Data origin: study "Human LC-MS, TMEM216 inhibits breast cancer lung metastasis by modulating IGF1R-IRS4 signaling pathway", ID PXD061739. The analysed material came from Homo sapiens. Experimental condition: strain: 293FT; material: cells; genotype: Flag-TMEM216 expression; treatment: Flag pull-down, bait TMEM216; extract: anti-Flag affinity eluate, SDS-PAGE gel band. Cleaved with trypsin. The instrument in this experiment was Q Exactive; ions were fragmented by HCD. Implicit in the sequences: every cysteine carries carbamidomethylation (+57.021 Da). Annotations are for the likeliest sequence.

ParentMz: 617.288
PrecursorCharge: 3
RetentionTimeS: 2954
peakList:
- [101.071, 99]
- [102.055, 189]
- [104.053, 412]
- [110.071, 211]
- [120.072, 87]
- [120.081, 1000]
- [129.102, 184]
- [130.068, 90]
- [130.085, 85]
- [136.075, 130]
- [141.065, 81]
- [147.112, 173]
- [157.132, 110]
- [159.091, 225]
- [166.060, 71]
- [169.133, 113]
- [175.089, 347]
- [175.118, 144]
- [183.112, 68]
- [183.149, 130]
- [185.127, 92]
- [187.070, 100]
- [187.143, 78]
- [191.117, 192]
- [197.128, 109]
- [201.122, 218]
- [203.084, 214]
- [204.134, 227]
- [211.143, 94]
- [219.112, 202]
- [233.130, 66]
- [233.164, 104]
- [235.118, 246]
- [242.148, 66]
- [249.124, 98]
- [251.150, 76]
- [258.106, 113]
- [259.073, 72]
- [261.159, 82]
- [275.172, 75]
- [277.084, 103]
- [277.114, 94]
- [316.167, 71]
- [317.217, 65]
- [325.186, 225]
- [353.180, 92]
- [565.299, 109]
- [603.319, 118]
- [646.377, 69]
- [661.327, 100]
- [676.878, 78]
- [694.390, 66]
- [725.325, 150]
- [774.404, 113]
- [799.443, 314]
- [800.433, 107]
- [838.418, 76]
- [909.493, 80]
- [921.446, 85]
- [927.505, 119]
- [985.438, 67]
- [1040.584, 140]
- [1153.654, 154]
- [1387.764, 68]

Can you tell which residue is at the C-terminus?
Residue: lysine (K).

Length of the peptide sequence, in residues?
It contains 16 residues.

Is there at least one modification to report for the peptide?
Yes, specifically oxidation on M9 and oxidation on M13.

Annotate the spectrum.
- y1+, 147.11
- y2+, 204.13
- y3+, 317.22
- y5+, 565.30
- y6+, 725.33
- y7+, 838.42
- y8+, 985.44
- b2+, 187.07
- b3+, 258.11
- y1-H2O+, 129.10
- y1-NH3+, 130.09
- y6-CH4SO+, 661.33
- y8-CH4SO+, 921.45
- b4-H2O+, 353.18
- a1+, 102.06
- internal-GAL, 242.15
- M immonium, 104.05
- F immonium, 120.08

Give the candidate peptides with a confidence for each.
EGALFAFEM[+15.9949]LCTM[+15.9949]LGK 0.99